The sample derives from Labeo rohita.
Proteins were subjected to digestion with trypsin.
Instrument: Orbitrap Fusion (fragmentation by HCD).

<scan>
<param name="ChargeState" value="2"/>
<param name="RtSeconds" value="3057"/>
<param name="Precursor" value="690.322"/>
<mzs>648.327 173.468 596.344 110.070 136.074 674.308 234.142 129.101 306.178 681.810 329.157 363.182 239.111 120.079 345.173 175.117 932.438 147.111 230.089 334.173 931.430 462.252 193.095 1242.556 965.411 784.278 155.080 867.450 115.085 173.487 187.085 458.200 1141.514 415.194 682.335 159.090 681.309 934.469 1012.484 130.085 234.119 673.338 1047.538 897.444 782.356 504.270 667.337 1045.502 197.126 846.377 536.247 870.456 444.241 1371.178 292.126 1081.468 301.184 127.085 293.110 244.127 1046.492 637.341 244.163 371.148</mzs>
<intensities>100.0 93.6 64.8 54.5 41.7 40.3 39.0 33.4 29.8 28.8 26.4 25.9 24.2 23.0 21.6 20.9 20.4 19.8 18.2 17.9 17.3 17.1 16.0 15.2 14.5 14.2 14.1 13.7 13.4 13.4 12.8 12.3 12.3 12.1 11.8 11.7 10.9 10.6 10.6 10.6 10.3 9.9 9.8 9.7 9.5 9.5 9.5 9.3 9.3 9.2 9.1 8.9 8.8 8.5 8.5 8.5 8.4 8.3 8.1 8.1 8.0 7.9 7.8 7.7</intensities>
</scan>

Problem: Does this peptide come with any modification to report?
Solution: Negative.

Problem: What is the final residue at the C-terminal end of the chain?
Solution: Arginine, written R.

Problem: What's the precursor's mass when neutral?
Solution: It is 1378.629 Da, since (m/z − 1.00728) × 2 gives that value.

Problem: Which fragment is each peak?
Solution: 596.344 y(5) | 110.070 H immonium | 681.810 precursor-NH3²⁺ | 239.111 b(2) | 175.117 y(1) | 1242.556 y(10) | 784.278 b(6) | 1141.514 y(9) | 159.090 W immonium | 681.309 precursor-H2O²⁺ | 1012.484 y(8) | 897.444 y(7)

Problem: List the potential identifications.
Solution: HTEDWDPLNPR
Confidence: 99%
Alternative assignments: none

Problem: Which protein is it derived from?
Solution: Cytochrome P450 2J2-like protein (ROHU_022302, A0A498MRP4), residues 1132 to 1142.

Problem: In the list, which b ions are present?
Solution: b2 and b6.

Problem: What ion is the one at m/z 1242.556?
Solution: mz=1242.556; ion=y(10); description=the last 10 residues (TEDWDPLNPR), charge 1+

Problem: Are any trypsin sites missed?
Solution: Missed cleavages: none.